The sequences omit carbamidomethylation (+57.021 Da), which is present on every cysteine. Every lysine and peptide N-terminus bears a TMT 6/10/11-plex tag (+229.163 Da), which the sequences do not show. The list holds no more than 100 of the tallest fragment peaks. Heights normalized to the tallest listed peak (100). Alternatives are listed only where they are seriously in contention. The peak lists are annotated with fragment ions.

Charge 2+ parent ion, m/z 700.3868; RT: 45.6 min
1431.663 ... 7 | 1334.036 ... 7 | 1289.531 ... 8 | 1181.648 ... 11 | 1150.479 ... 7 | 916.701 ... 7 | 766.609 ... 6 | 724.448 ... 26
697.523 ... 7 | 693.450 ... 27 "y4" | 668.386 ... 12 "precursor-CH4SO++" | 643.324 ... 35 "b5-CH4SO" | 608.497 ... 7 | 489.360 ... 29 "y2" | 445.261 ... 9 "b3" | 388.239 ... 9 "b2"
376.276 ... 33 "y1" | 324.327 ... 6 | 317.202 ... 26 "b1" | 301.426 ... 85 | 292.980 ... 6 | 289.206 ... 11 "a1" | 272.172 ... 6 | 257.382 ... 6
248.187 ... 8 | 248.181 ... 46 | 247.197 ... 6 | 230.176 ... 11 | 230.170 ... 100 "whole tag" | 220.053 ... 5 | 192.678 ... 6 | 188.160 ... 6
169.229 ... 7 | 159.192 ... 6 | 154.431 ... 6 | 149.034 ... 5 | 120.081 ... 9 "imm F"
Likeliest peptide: SAGM(ox)DGFLK
How sure: very strong
Mods: oxidation on M4
Formula: C56[13C]8H104N12[15N]2O18S
Theoretical neutral mass: 1398.7583 Da
Organism: Mus musculus
Measured neutral mass: 1398.759 Da

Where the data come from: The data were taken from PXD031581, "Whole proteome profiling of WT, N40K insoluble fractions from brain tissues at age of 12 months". The origin of the sample is Mus musculus. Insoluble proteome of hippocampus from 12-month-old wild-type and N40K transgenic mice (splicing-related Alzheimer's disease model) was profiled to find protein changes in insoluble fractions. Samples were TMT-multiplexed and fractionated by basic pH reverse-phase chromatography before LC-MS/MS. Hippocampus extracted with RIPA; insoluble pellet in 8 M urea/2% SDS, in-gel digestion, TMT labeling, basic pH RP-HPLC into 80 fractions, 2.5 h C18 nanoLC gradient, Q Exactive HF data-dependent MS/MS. Sample conditions: run type: fraction series; material: hippocampus; time: 12 months of age; extract: RIPA-insoluble fraction (8 M urea, 2% SDS); tmt mix: wild type and N40K transgenic; fraction: 15. The protein sample was treated with trypsin for digestion. Fragmentation was carried out by HCD, with Q Exactive HF as the instrument.